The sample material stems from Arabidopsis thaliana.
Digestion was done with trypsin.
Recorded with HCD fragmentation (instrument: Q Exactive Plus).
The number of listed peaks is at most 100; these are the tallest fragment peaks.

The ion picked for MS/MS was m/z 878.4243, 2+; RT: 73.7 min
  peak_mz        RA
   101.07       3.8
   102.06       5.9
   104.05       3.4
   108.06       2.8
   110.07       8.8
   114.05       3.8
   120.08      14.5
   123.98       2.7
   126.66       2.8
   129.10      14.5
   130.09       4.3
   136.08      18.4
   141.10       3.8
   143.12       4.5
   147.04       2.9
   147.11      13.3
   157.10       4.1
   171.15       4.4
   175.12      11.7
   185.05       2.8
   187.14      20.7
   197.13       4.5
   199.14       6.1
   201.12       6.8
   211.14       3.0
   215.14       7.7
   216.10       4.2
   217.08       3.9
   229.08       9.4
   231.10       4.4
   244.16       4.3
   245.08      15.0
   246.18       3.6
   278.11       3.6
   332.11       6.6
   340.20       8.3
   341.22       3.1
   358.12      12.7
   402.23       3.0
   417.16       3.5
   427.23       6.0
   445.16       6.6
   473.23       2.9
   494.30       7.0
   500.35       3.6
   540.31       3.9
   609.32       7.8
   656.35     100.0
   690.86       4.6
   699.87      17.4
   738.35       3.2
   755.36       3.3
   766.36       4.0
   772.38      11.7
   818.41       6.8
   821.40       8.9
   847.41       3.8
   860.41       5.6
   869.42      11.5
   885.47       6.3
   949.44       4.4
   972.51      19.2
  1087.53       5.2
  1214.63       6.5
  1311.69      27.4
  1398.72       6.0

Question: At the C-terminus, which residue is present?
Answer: Lysine (K)

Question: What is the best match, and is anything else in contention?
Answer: (ac)-ADESPK(gg)SIYDFTVK - 0.99

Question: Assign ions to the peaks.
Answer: 147.11 [y1] | 246.18 [y2] | 494.30 [y4] | 609.32 [y5] | 772.38 [y6] | 885.47 [y7] | 972.51 [y8] | 1214.63 [y9] | 1311.69 [y10] | 656.35 [y10^2+] | 1398.72 [y11] | 699.87 [y11^2+] | 114.05 [b1] | 229.08 [b2] | 358.12 [b3] | 445.16 [b4] | 129.10 [y1-H2O] | 130.09 [y1-NH3] | 755.36 [y6-NH3] | 690.86 [y11-H2O^2+] | 417.16 [a4] | 869.42 [prec-H2O^2+] | 201.12 [internal SI] | 217.08 [internal ES] | 245.08 [internal DE] | 332.11 [internal DES] | 340.20 [internal PK(gg)] | 427.23 [internal SPK(gg)] | 540.31 [internal PK(gg)SI] | 102.06 [imm. E] | 120.08 [imm. F] | 136.08 [imm. Y]

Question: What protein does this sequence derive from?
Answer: Probable glutathione peroxidase 2 (GPX2, O04922), residues 2 to 15.

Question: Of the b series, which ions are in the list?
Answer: b1, b2, b3 and b4.

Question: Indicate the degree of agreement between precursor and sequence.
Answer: The calculated m/z comes out at 878.4254, for an error of -1.3 ppm.